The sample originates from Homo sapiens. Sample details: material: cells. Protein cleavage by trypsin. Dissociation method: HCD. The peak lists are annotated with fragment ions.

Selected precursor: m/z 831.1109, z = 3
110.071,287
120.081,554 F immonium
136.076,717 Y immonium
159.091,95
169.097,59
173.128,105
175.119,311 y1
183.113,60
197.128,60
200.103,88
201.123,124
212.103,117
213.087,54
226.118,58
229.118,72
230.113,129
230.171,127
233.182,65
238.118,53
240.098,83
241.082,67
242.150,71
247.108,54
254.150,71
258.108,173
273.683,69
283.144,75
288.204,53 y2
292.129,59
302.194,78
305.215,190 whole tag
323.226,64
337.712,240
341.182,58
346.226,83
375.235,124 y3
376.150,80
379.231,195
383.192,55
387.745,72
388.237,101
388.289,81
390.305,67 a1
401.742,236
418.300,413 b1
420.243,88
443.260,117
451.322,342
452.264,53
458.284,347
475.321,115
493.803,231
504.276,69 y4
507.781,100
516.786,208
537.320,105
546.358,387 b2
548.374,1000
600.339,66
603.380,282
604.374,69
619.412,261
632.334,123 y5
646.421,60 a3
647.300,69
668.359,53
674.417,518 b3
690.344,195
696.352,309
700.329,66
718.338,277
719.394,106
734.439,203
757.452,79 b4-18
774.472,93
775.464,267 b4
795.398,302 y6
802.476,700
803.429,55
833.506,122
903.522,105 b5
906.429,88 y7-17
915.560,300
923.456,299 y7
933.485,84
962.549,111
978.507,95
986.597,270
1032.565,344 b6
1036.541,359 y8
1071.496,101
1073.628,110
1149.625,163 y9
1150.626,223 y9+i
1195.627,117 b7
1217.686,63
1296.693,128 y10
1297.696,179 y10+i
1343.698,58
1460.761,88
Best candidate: (+304.21)-LQQTQEYFIIQYQESLR
Confidence: near certain, 99%
Other possibilities: none found
Mods: a TMTpro tag on the N-terminus | Precursor mass error: +1.2 ppm | Cleavages seen: 16 of 16 | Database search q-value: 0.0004